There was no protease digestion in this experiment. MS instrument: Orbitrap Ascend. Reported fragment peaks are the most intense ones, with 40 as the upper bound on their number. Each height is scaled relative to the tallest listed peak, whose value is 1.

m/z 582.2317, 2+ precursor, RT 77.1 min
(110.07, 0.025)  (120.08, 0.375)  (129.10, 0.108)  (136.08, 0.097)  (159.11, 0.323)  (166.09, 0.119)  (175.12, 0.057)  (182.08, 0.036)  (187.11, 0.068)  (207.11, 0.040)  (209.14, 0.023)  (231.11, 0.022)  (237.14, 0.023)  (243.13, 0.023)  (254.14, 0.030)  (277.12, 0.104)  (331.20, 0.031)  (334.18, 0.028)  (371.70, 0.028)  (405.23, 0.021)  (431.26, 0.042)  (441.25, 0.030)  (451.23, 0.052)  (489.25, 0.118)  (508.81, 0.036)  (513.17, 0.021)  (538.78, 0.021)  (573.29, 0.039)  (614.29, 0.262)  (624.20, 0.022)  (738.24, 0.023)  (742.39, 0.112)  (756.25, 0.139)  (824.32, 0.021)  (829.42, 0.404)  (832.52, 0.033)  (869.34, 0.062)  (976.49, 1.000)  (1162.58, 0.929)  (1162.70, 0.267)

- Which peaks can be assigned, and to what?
  120.08 (immonium F), 136.08 (immonium Y), 166.09 (y1), 277.12 (y2-18), 513.17 (b4), 624.20 (b5-18), 738.24 (b6-18), 756.25 (b6), 869.34 (b7)

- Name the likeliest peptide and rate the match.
  YSM(+15.99)DENLEF
ID confidence: 0.99
Probable co-eluting peptide: SVFSKYFER [z=2] - 175.12 (y1), 187.11 (b2), 334.18 (b3), 451.23 (y3), 614.29 (y4), 742.39 (y5), 829.42 (y6), 976.49 (y7)